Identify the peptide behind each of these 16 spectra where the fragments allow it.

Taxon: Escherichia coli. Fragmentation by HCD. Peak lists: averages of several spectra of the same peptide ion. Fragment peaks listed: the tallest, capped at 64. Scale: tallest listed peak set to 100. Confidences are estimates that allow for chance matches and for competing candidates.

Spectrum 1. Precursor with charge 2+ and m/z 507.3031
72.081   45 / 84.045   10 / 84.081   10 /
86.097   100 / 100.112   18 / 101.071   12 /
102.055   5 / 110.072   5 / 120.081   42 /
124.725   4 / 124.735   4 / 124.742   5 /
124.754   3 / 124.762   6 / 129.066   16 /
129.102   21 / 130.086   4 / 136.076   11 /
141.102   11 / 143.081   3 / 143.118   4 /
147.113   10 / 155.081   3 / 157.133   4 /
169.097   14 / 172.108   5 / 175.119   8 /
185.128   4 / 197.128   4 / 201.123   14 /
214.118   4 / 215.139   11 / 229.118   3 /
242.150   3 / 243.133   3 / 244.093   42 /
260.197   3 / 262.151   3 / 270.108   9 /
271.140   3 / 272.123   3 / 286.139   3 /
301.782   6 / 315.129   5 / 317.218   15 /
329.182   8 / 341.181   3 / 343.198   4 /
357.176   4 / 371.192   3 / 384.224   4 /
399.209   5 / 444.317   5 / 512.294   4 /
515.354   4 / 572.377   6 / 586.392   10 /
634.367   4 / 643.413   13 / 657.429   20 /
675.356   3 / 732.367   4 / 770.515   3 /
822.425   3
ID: AGDI[Methyl]AAAIGLK
Confidence: secure, 99%
Modified residues: methylation on I4
Monoisotopic mass: 1012.5917 Da
Bonds covered: 7 of 10
Protein's organism: Escherichia coli
Residues whose order the peaks leave open: A1-G2, A6-I8
Assignments:
* 86.097 = immonium L/I
* 244.093 = b3
* 129.102 = y1-H2O
* 129.066 = b2
* 317.218 = y3
* 643.413 = y7
* 101.071 = a2
* 147.113 = y1
* 84.081 = immonium K-NH3
* 572.377 = y6
* 343.198 = a4
* 130.086 = y1-NH3
* 214.118 = AAA internal
* 242.150 = AIG internal
* 260.197 = y2
* 770.515 = y8
* 371.192 = b4

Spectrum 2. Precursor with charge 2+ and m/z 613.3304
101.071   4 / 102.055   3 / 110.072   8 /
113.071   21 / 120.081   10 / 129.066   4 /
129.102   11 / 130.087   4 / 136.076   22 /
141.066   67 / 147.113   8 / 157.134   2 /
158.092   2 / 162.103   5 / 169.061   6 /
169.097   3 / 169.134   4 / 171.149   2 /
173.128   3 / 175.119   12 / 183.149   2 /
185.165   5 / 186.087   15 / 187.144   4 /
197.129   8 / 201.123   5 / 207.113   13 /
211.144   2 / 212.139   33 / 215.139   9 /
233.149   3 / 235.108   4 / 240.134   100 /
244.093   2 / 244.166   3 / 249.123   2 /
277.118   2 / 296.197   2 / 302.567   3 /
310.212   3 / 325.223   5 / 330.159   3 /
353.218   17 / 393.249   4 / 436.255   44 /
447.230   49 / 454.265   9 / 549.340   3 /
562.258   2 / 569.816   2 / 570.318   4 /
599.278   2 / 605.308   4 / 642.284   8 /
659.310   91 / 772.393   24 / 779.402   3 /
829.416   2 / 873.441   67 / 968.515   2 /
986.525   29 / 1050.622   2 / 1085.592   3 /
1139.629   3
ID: [Carbamyl]-PVITLPDGSQR
Confidence: secure, 99%
Modified residues: carbamylation on the N-terminus
Monoisotopic mass: 1224.6463 Da
Bonds covered: 8 of 10
Protein's organism: Escherichia coli
Residues whose order the peaks leave open: G8-Q10
Assignments:
* 240.134 = b2
* 659.310 = y6
* 141.066 = b1
* 873.441 = y8
* 447.230 = y4
* 436.255 = b4-H2O
* 212.139 = a2
* 986.525 = y9
* 772.393 = y7
* 113.071 = a1
* 353.218 = b3
* 175.119 = y1
* 454.265 = b4
* 215.139 = IT internal
* 197.129 = IT-H2O internal
* 642.284 = y6-NH3
* 325.223 = a3
* 101.071 = immonium Q
* 187.144 = IT-CO internal
* 1085.592 = y10
* 330.159 = y6++
* 549.340 = b5-H2O
* 562.258 = y5
* 968.515 = y9-H2O
* 183.149 = LP-CO internal
* 211.144 = LP internal
* 158.092 = y1-NH3

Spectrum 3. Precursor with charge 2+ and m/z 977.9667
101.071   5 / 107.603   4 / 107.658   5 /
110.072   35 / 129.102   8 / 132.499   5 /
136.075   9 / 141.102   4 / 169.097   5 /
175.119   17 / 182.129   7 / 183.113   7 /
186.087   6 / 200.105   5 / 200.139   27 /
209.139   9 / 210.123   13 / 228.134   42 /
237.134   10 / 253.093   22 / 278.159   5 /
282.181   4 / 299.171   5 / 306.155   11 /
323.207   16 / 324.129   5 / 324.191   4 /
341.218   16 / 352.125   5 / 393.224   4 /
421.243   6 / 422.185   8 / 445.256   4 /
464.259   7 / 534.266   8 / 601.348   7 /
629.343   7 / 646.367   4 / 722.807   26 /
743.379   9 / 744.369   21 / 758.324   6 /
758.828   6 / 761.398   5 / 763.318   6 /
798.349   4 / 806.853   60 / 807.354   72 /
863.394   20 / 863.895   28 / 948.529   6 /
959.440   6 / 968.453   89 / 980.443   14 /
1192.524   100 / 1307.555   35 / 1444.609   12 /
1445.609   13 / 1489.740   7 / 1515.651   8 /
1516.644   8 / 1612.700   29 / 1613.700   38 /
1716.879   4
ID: QVLPAHDPDCFLCAGNVR
Confidence: probable, 90%
Modified residues: none
Monoisotopic mass: 1953.9189 Da
Bonds covered: 6 of 17
Protein's organism: Escherichia coli
Residues whose order the peaks leave open: Q1-V2, P4-H6, P8-A14, G15-V17
Assignments:
* 228.134 = b2
* 110.072 = immonium H
* 200.139 = a2
* 744.369 = b7-NH3
* 175.119 = y1
* 341.218 = b3
* 323.207 = b3-H2O
* 210.123 = b2-H2O
* 306.155 = PAH internal
* 743.379 = b7-H2O
* 629.343 = b6-NH3
* 421.243 = b4-NH3
* 101.071 = a1
* 761.398 = b7
* 324.129 = AHD internal
* 646.367 = b6
* 445.256 = y4
* 282.181 = LPA internal
* 324.191 = b3-NH3

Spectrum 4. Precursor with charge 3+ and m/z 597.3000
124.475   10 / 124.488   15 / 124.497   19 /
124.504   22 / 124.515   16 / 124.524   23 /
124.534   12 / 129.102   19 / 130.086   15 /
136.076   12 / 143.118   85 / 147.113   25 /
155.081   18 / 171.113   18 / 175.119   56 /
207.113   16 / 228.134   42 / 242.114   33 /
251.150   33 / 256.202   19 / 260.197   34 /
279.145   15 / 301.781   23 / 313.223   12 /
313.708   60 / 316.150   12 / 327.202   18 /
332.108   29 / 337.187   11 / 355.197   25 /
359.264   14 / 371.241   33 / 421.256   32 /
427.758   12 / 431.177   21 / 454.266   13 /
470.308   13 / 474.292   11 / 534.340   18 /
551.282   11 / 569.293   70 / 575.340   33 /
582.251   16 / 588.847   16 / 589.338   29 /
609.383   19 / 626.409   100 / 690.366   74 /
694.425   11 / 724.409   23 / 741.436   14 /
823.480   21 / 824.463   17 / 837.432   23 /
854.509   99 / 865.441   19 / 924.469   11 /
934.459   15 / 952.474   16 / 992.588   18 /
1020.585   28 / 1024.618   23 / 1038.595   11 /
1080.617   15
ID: [Carboxymethyl]-IIHLTDDSFDTDVLK
Confidence: secure, 99%
Modified residues: carboxymethylation on the N-terminus
Monoisotopic mass: 1788.8782 Da
Bonds covered: 8 of 14
Protein's organism: Escherichia coli
Residues whose order the peaks leave open: I1-D7
Assignments:
* 690.366 = y6
* 260.197 = y2
* 575.340 = y5
* 147.113 = y1
* 837.432 = y7
* 129.102 = y1-H2O
* 130.086 = y1-NH3
* 359.264 = y3
* 474.292 = y4
* 924.469 = y8

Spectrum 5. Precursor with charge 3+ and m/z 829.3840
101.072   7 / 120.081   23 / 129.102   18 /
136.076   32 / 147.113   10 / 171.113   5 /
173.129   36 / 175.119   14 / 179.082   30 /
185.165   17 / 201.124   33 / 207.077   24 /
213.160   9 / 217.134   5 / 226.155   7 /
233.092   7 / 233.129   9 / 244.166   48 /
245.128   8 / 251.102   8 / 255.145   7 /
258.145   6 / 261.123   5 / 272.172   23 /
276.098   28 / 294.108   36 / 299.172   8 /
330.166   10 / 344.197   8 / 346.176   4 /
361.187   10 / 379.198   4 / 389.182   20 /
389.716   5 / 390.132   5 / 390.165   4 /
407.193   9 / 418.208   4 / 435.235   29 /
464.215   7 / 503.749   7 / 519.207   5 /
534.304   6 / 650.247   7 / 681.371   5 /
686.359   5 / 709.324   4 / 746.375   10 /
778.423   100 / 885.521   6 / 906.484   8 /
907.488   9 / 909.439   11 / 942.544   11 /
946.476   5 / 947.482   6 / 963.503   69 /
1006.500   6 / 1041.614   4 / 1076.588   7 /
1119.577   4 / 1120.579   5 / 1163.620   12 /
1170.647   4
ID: MPTM[Oxidation]AAM[Oxidation]CYKYSIGQPFVYPR
Confidence: uncertain, 50%
Next best: M[Oxidation]PTMAAM[Oxidation]CYKYSIGQPFVYPR [outside chance, 25%]; M[Oxidation]PTM[Oxidation]AAMCYKYSIGQPFVYPR [outside chance, 20%]
The doubt is over which residue is modified.
Protein's organism: Escherichia coli
Assignments (first sequence):
* 778.423 = y6
* 963.503 = y8
* 136.076 = immonium Y
* 435.235 = y3
* 120.081 = immonium F
* 272.172 = y2
* 175.119 = y1
* 1163.620 = y10
* 361.187 = KYS-H2O internal
* 299.172 = IGQ internal
* 344.197 = PFV internal
* 906.484 = y7
* 101.072 = immonium Q
* 1076.588 = y9
* 255.145 = y2-NH3
* 258.145 = SIG internal
* 947.482 = y8-NH3 isotope
* 534.304 = y4
* 946.476 = y8-NH3
* 389.716 = y6++
* 681.371 = y5
* 379.198 = KYS internal
* 418.208 = y3-NH3

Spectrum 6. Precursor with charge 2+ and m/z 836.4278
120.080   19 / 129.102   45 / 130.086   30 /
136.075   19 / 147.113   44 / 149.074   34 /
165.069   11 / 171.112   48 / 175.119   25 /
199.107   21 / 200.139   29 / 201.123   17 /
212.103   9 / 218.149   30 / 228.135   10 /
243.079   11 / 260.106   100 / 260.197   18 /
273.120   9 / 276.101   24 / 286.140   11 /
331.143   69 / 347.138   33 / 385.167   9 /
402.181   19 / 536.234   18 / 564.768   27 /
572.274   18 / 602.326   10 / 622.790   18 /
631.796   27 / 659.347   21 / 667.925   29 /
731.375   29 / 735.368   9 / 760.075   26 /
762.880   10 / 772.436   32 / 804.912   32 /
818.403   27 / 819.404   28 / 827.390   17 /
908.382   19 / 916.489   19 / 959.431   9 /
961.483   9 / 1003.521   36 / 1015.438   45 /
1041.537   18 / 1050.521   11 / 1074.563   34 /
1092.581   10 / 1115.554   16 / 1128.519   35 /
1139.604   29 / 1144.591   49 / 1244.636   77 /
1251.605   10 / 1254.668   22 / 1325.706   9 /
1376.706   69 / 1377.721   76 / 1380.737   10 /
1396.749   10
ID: M[Oxidation]QAASGQL[Oxidation]QQSHLLK
Confidence: probable, 90%
Modified residues: oxidation on M1 and oxidation on L8
Monoisotopic mass: 1670.8410 Da
Bonds covered: 5 of 14
Protein's organism: Escherichia coli
Residues whose order the peaks leave open: M1-Q2, S5-L13
Assignments:
* 129.102 = y1-H2O
* 147.113 = y1
* 347.138 = b3
* 130.086 = y1-NH3
* 276.101 = b2
* 1254.668 = y11
* 260.197 = y2
* 1396.749 = y13
* 1325.706 = y12
* 212.103 = b2-CH4SO

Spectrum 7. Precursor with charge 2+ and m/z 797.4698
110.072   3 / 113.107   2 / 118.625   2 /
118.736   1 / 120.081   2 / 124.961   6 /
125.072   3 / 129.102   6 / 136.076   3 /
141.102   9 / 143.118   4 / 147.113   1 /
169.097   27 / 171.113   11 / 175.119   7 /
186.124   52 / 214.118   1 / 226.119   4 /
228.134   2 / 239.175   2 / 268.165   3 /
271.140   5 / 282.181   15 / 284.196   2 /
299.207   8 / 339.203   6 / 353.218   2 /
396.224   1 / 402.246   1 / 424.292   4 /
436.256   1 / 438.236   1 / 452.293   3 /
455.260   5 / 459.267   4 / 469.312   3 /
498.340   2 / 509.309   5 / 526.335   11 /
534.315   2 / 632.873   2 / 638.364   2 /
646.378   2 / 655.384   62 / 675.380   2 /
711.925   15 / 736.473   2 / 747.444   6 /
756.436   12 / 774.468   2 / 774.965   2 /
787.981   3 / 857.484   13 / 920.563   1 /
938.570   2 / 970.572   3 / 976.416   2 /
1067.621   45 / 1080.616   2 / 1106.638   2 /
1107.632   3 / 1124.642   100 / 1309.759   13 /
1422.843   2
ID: VAIK[Carboxymethyl]GPLTTPVGGGIR
Confidence: secure, 99%
Modified residues: carboxymethylation on K4
Monoisotopic mass: 1592.9250 Da
Bonds covered: 11 of 15
Protein's organism: Escherichia coli
Residues whose order the peaks leave open: V1-A2, P10-V11, G13-I15
Assignments:
* 1124.642 = y12
* 655.384 = y7
* 1067.621 = y11
* 857.484 = y9
* 756.436 = y8
* 171.113 = b2
* 175.119 = y1
* 271.140 = VGGG internal
* 509.309 = b5-H2O
* 143.118 = a2
* 459.267 = y5
* 970.572 = y10
* 1107.632 = y12-H2O isotope
* 268.165 = GPL internal
* 284.196 = b3
* 1106.638 = y12-H2O
* 638.364 = y7-NH3
* 228.134 = GGI internal
* 534.315 = y11++
* 214.118 = VGG internal
* 402.246 = y4

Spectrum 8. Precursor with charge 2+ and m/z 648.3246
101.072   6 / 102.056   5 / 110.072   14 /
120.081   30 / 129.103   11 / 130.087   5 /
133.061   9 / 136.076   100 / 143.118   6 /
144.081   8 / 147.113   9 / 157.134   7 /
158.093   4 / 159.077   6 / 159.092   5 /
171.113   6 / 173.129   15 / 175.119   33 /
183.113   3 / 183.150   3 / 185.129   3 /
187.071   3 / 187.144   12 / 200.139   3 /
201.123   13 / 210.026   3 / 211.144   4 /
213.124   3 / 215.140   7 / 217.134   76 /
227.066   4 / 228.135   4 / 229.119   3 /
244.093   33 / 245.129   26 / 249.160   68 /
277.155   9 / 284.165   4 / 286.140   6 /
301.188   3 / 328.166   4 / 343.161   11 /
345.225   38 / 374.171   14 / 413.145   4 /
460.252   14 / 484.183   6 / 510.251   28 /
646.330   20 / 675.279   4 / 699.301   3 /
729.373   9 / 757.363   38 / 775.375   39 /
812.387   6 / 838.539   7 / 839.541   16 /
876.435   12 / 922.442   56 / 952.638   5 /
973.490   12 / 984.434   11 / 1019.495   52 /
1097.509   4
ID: LYPFT[Formyl]WDAVR
Confidence: secure, 99%
Modified residues: formylation on T5
Monoisotopic mass: 1294.6346 Da
Bonds covered: 7 of 9
Protein's organism: Escherichia coli
Residues whose order the peaks leave open: L1-Y2, A8-V9
Assignments:
* 136.076 = immonium Y
* 217.134 = PF-CO internal
* 249.160 = a2
* 922.442 = y7
* 1019.495 = y8
* 775.375 = y6
* 757.363 = y6-H2O
* 345.225 = y3
* 175.119 = y1
* 120.081 = immonium F
* 510.251 = y8++
* 245.129 = PF internal
* 646.330 = y5
* 374.171 = PFT[Formyl] internal
* 460.252 = y4
* 277.155 = b2
* 159.077 = DA-CO internal
* 143.118 = AV-CO internal
* 286.140 = DAV internal
* 171.113 = AV internal
* 159.092 = immonium W
* 675.279 = PFT[Formyl]WD internal
* 158.093 = y1-NH3
* 187.071 = DA internal

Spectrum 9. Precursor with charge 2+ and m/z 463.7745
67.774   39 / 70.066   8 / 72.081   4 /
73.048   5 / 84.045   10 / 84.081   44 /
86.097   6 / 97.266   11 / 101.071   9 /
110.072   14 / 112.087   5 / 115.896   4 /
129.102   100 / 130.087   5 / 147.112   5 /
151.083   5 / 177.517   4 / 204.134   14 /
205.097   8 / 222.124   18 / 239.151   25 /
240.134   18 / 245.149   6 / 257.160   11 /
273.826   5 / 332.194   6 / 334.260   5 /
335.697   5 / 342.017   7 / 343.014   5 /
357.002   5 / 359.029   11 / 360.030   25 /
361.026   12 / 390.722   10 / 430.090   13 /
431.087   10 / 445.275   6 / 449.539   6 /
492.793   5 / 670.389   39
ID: KQPQLQGK
Confidence: secure, 99%
Modified residues: none
Monoisotopic mass: 925.5345 Da
Bonds covered: 5 of 7
Protein's organism: Escherichia coli
Residues whose order the peaks leave open: K1-Q2, P3-Q4
Assignments:
* 129.102 = y1-H2O
* 84.081 = immonium K-NH3
* 670.389 = y6
* 239.151 = b2-H2O
* 240.134 = b2-NH3
* 204.134 = y2
* 257.160 = b2
* 390.722 = b7++
* 84.045 = immonium Q-NH3
* 101.071 = immonium Q
* 70.066 = immonium P
* 86.097 = immonium L/I
* 332.194 = y3
* 445.275 = y4
* 335.697 = y6++
* 130.087 = y1-NH3
* 147.112 = y1

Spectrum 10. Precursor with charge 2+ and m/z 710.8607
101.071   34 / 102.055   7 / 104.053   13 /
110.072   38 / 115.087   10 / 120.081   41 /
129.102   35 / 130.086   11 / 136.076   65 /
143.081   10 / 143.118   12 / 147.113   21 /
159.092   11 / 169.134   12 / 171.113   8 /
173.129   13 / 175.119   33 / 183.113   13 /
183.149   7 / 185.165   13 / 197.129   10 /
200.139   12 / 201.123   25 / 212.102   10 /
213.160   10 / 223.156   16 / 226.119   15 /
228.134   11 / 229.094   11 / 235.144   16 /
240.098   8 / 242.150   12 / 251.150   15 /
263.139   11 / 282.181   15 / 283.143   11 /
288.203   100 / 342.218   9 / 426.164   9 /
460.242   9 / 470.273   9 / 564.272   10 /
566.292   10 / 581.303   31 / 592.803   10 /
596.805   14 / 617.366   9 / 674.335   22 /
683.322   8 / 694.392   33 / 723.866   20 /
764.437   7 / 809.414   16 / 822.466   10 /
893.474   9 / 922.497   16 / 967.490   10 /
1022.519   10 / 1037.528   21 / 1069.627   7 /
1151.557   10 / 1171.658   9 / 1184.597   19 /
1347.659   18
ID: DIPQNYDMALLK
Confidence: probable, 90%
Modified residues: none
Monoisotopic mass: 1419.7068 Da
Bonds covered: 3 of 11
Protein's organism: Escherichia coli
Residues whose order the peaks leave open: D1-I2, P3-Q4, N5-L11
Assignments:
* 136.076 = immonium Y
* 129.102 = y1-H2O
* 101.071 = immonium Q
* 201.123 = a2
* 147.113 = y1
* 596.805 = y10++
* 104.053 = immonium M
* 130.086 = y1-NH3
* 967.490 = y8

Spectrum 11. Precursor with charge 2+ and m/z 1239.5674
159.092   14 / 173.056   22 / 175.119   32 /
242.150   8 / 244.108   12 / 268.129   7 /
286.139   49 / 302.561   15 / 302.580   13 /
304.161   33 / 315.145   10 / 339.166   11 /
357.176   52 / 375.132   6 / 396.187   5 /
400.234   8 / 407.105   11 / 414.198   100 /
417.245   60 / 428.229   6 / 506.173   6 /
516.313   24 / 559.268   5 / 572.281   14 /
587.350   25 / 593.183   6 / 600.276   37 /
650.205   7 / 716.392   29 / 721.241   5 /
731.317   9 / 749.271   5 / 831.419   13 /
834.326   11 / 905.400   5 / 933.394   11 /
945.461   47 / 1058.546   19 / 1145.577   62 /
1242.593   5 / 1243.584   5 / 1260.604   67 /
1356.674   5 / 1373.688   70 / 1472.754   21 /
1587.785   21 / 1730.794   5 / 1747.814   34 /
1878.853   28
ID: [Carbamyl]-ELAGWMC[Carbamidomethyl]DVLDSINDEAVIER
Confidence: secure, 99%
Modified residues: carbamylation on the N-terminus and carbamidomethylation on C7
Monoisotopic mass: 2477.1203 Da
Bonds covered: 20 of 20
Protein's organism: Escherichia coli
Residues whose order the peaks leave open: none
Assignments:
* 414.198 = b4
* 1373.688 = y12
* 1260.604 = y11
* 1145.577 = y10
* 417.245 = y3
* 357.176 = b3
* 286.139 = b2
* 945.461 = y8
* 600.276 = b5
* 1747.814 = y15
* 304.161 = y2
* 175.119 = y1
* 716.392 = y6
* 1878.853 = y16
* 587.350 = y5
* 516.313 = y4
* 173.056 = b1
* 1587.785 = y14
* 1472.754 = y13
* 1058.546 = y9
* 572.281 = a5
* 159.092 = immonium W
* 831.419 = y7
* 244.108 = GW internal
* 339.166 = b3-H2O
* 407.105 = MC[Carbamidomethyl]D internal
* 315.145 = AGW internal
* 731.317 = b6
* 242.150 = LAG internal
* 268.129 = b2-H2O
* 506.173 = MC[Carbamidomethyl]DV internal
* 375.132 = C[Carbamidomethyl]DV internal
* 428.229 = LAGW internal
* 593.183 = WMC[Carbamidomethyl]D internal
* 1243.584 = y11-NH3
* 396.187 = b4-H2O
* 1730.794 = y15-NH3
* 1356.674 = y12-NH3
* 1242.593 = y11-H2O

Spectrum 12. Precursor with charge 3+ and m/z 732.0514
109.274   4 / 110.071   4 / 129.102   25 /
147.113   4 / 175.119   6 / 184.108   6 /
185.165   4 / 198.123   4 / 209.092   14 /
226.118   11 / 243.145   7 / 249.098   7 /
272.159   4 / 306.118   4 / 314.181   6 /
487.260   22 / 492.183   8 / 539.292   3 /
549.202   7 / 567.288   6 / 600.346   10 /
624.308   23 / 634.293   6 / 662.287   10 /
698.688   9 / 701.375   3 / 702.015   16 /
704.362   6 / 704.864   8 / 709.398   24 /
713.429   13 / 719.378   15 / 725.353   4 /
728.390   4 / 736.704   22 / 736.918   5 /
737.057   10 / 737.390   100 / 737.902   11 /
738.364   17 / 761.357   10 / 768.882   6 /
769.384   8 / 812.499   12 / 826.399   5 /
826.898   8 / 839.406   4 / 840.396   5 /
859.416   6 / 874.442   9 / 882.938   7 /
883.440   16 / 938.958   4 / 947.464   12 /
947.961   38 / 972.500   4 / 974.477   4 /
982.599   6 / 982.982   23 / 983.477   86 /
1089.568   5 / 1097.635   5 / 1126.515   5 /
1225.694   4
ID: M[Oxidation]ADTIRQHGADGLVLLPNTR
Confidence: probable, 90%
Modified residues: oxidation on M1
Monoisotopic mass: 2193.1324 Da
Bonds covered: 8 of 19
Protein's organism: Escherichia coli
Residues whose order the peaks leave open: M1-H8, G9-A10, G12-L13, P17-T19
Assignments:
* 737.390 = y14-NH3++
* 487.260 = y4
* 713.429 = y6
* 812.499 = y7
* 737.902 = y14-NH3++ isotope
* 600.346 = y5
* 175.119 = y1
* 982.599 = y9
* 736.918 = y14-H2O++
* 1097.635 = y10
* 306.118 = a3
* 1225.694 = y12
* 110.071 = immonium H

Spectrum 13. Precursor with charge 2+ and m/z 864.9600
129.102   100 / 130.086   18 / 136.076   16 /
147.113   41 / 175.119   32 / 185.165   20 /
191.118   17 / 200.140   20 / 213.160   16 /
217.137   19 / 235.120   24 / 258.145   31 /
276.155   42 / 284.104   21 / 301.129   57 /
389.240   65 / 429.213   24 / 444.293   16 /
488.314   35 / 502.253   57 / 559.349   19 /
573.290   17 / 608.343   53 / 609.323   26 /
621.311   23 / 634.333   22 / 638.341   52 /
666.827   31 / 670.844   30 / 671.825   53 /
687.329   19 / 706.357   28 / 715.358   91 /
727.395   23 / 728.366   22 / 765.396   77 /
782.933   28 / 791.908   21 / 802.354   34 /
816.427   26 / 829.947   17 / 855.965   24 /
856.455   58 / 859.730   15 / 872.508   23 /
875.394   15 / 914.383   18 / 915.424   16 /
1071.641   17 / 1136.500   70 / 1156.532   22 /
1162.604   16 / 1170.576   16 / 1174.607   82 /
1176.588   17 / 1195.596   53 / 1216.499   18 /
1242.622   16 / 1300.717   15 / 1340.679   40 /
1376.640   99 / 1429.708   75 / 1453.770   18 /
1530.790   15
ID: AKGGDNDAKAELAVLEK
Confidence: secure, 99%
Modified residues: none
Monoisotopic mass: 1727.9054 Da
Bonds covered: 9 of 16
Residues whose order the peaks leave open: A1-K2, G3-D5, N6-D7, A8-K9, A10-L12
Assignments:
* 129.102 = y1-H2O
* 765.396 = y15++
* 389.240 = y3
* 856.455 = precursor-NH3++
* 276.155 = y2
* 147.113 = y1
* 1340.679 = b14
* 488.314 = y4
* 258.145 = y2-H2O
* 670.844 = b14++
* 429.213 = b5
* 855.965 = precursor-H2O++
* 621.311 = b13++
* 727.395 = b15++
* 872.508 = y8
* 728.366 = y14-NH3++
* 791.908 = b16++
* 200.140 = b2
* 559.349 = y5
* 130.086 = y1-NH3
* 1453.770 = b15
* 1071.641 = y10
* 1170.576 = b12
* 1300.717 = y12

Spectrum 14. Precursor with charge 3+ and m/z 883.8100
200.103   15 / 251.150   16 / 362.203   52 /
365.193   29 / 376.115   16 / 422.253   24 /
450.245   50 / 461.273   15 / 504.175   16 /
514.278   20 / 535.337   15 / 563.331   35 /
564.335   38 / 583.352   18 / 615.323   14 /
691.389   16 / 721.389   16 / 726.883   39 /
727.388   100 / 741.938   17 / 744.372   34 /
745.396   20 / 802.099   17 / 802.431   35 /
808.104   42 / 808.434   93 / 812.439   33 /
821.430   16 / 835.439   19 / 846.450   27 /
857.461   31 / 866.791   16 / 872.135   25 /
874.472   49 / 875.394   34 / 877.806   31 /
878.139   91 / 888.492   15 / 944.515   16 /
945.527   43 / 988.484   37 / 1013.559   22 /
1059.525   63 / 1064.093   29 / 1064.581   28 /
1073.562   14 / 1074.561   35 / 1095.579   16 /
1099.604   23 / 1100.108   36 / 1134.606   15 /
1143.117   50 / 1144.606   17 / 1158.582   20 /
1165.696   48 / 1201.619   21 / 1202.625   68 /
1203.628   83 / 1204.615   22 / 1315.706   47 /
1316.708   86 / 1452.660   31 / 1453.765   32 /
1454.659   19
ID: LNHSATHLMHAALRQVLGTHVSQK
Confidence: probable, 90%
Modified residues: none
Monoisotopic mass: 2648.4082 Da
Bonds covered: 8 of 23
Protein's organism: Escherichia coli
Residues whose order the peaks leave open: L1-N2, H7-L8, M9-H20, S22-K24
Assignments:
* 808.434 = y22+++ isotope
* 878.139 = precursor-NH3+++
* 362.203 = y3
* 1143.117 = y21++
* 808.104 = y22+++
* 1100.108 = y20++ isotope
* 877.806 = precursor-H2O+++
* 365.193 = b3
* 1064.093 = y19++
* 1064.581 = y19++ isotope
* 1099.604 = y20++
* 1013.559 = y18++
* 1144.606 = b21++
* 1134.606 = y21-NH3++
* 888.492 = y16++
* 461.273 = y4

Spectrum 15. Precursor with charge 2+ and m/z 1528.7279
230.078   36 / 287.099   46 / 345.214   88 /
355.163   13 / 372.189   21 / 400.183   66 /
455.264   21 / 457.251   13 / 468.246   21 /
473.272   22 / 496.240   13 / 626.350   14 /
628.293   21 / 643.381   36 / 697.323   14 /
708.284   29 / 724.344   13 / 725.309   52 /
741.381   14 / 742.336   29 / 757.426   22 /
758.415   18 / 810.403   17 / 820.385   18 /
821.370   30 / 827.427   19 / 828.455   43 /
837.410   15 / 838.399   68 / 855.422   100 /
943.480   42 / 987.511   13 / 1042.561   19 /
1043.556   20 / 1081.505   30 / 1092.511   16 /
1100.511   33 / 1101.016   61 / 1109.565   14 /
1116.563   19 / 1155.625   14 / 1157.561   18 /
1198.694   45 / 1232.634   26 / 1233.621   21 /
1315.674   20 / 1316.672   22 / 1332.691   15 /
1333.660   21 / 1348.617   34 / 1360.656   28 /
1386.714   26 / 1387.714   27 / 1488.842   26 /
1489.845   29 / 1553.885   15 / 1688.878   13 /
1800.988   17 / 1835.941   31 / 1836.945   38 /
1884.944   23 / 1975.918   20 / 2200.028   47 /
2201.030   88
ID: NDGLIDNLPQGCCVEVAC[Carbamidomethyl]LVDANGIQPTK
Confidence: secure, 99%
Modified residues: carbamidomethylation on C18
Monoisotopic mass: 3055.4413 Da
Bonds covered: 16 of 28
Protein's organism: Escherichia coli
Residues whose order the peaks leave open: N1-D2, I5-D6, P9-V16, G24-I25, P27-K29
Assignments:
* 855.422 = b8
* 345.214 = y3
* 838.399 = b8-NH3
* 400.183 = b4
* 725.309 = b7-NH3
* 287.099 = b3
* 828.455 = y8
* 943.480 = y9
* 643.381 = y6
* 230.078 = b2
* 742.336 = b7
* 1387.714 = y13 isotope
* 1386.714 = y13
* 473.272 = y4
* 1316.672 = y12 isotope
* 757.426 = y7
* 372.189 = a4
* 455.264 = y4-H2O
* 628.293 = b6
* 1315.674 = y12
* 1043.556 = y10 isotope
* 1042.561 = y10
* 827.427 = a8
* 1092.511 = y21-H2O++
* 837.410 = b8-H2O
* 1155.625 = y11
* 626.350 = y6-NH3
* 496.240 = b5-NH3

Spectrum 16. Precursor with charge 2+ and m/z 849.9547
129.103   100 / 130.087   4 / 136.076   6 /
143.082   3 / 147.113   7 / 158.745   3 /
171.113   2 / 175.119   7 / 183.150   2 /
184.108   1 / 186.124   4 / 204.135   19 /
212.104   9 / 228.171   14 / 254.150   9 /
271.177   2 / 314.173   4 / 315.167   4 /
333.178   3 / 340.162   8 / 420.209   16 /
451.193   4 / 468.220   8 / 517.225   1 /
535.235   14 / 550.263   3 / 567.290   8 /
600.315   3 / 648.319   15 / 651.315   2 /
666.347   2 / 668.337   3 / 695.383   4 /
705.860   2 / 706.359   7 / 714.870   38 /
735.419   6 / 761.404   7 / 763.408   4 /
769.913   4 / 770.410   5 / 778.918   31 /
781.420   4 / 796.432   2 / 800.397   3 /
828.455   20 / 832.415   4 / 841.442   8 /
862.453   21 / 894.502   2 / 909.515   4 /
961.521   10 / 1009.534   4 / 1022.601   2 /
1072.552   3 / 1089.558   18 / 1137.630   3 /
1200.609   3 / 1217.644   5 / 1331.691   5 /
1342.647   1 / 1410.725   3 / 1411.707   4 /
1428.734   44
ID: [Carbamyl]-VKPNQQVTIIDSEGK
Confidence: favoured, 75%
Next best: VK[Carbamyl]PNQQVTIIDSEGK [outside chance, 20%]
The doubt is over which residue is modified.
Protein's organism: Escherichia coli
Assignments (first sequence):
* 129.103 = y1-H2O
* 1428.734 = y13
* 714.870 = y13++
* 778.918 = y14++
* 862.453 = y8
* 204.135 = y2
* 420.209 = y4
* 648.319 = y6
* 535.235 = y5
* 961.521 = y9
* 212.104 = PN internal
* 254.150 = b2-NH3
* 567.290 = PNQQV internal
* 340.162 = PNQ internal
* 841.442 = precursor-NH3++
* 468.220 = PNQQ internal
* 761.404 = y7
* 147.113 = y1
* 706.359 = y13-NH3++
* 1217.644 = y11
* 770.410 = y14-NH3++
* 1331.691 = y12
* 1411.707 = y13-NH3
* 769.913 = y14-H2O++
* 130.087 = y1-NH3
* 186.124 = y2-H2O
* 315.167 = y3-H2O
* 1072.552 = y10-NH3
* 1200.609 = y11-NH3
* 333.178 = y3
* 600.315 = y11-H2O++
* 668.337 = PNQQVT internal
* 1410.725 = y13-H2O
* 143.082 = b1
* 271.177 = b2
* 705.860 = y13-H2O++
* 666.347 = y12++
* 517.225 = y5-H2O
* 184.108 = PN-CO internal